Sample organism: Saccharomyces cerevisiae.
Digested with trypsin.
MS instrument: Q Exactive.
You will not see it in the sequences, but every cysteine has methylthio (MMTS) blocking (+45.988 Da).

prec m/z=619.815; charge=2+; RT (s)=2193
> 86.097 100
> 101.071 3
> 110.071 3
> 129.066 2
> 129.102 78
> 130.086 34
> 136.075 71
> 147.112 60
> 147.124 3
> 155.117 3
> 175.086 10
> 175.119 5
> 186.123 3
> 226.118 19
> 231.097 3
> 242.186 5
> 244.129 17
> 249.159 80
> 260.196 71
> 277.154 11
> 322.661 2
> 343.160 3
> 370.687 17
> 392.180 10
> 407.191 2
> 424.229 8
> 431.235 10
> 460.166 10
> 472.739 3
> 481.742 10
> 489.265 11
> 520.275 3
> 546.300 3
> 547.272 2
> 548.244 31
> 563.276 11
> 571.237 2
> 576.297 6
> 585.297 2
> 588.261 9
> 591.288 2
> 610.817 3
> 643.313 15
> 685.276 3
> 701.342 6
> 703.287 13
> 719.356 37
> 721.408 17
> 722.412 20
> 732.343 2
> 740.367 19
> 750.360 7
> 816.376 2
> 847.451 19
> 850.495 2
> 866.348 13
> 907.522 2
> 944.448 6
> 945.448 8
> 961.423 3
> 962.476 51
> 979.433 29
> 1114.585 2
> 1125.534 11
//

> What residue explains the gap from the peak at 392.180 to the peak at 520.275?
Peak-to-peak difference 128.095; matches lysine (K), residue mass 128.095.

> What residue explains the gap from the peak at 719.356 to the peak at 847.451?
Gap of 128.095 observed, consistent with residue mass 128.095 for lysine (K).

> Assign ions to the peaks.
86.097: imm L/I
249.159: a2
129.102: y1-H2O
136.075: imm Y
260.196: y2
147.112: y1
962.476: y8
719.356: y6
130.086: y1-NH3
979.433: b8
847.451: y7
244.129: int(DK)
277.154: b2
563.276: y9++
489.265: y4
1125.534: y9
481.742: y8++
460.166: int(TEND)
392.180: b3
945.448: y8-NH3
424.229: y7++
750.360: b6
701.342: y6-H2O
242.186: y2-H2O
472.739: y8-H2O++
961.423: b8-H2O
231.097: int(TE)
520.275: b4
343.160: int(NDI)
407.191: int(YDK)

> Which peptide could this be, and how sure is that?
1. LYDKTENDIK (secure, 99%)

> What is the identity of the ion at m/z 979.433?
The identity of the m/z 979.433 peak is b8: the first 8 residues (LYDKTEND), charge 1+.

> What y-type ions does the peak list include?
y1, y2, y4, y6, y7, y8 and y9.

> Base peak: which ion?
At m/z 86.097: imm L/I, corresponding to the immonium ion of leucine or isoleucine.

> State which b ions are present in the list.
b2, b3, b4, b6 and b8.